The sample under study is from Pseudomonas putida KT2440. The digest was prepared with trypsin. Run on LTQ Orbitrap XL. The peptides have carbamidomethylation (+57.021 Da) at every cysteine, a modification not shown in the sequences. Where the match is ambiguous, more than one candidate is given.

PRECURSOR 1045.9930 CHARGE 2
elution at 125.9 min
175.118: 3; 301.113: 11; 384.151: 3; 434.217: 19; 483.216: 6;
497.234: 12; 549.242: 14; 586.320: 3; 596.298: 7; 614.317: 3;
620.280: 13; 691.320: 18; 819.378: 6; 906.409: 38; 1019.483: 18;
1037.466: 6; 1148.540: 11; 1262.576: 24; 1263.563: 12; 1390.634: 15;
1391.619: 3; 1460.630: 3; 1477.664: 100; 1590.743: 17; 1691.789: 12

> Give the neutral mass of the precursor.
Take the m/z, subtract 1.00728, multiply what remains by 2, and you get 2089.971 Da.

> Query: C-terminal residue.
Arginine, R.

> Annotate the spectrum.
{"y1": 175.118, "y3": 434.217, "y4": 549.242, "y5": 620.280, "y6": 691.320, "y7": 819.378, "y8": 906.409, "y9": 1019.483, "y10": 1148.540, "y11": 1262.576, "y12": 1390.634, "y13": 1477.664, "y14": 1590.743, "y15": 1691.789, "b6": 614.317, "y13-NH3": 1460.630, "b5-H2O": 483.216, "b6-H2O": 596.298, "a6": 586.320, "precursor-NH3^2": 1037.466, "NGE internal": 301.113}

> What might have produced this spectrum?
* VNGETISQNELSQAADMQR 99%